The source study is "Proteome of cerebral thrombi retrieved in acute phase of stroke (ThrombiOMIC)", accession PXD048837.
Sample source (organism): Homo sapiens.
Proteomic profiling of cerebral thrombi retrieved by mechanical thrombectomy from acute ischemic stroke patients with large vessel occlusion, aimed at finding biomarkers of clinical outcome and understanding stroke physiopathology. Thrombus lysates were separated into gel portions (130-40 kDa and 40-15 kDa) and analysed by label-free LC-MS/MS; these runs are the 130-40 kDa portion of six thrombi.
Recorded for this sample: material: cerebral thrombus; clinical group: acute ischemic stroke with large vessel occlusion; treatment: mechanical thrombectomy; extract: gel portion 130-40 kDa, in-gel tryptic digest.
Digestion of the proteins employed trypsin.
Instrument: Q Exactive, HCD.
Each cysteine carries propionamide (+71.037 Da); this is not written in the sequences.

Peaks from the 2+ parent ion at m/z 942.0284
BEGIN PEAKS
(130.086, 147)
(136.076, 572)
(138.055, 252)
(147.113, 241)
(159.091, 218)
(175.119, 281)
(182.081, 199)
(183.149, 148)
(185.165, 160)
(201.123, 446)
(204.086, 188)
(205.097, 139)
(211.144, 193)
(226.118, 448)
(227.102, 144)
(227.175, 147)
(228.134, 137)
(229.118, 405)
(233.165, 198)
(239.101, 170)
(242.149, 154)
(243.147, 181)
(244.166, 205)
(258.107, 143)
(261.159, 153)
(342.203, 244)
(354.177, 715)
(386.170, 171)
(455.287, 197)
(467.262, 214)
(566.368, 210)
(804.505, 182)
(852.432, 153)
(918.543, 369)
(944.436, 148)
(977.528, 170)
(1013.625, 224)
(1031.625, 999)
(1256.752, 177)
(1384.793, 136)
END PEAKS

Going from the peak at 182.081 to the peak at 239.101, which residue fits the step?
A difference of 57.020 is observed; it matches glycine (G), residue mass 57.021.

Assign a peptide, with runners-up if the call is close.
EVLLLVHNLPQQLFGY
Confidence: secure

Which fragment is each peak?
136.076,Imm-Y
182.081,y1
183.149,LP-28 internal
201.123,a2
205.097,FG internal
211.144,LP internal
226.118,PQ internal
227.175,LL internal
228.134,NL internal
229.118,b2
233.165,LF-28 internal
239.101,y2
242.149,QL internal
261.159,LF internal
342.203,b3
354.177,PQQ internal
386.170,y3
455.287,b4
467.262,LPQQ internal
804.505,b7
852.432,y7
918.543,b8
1013.625,b9-18
1031.625,b9
1256.752,b11
1384.793,b12

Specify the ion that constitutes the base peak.
Identity of m/z 1031.625: b9 - the first 9 residues (EVLLLVHNL), charge 1+.

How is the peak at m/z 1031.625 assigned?
The ion b9 accounts for m/z 1031.625: the first 9 residues (EVLLLVHNL), charge 1+.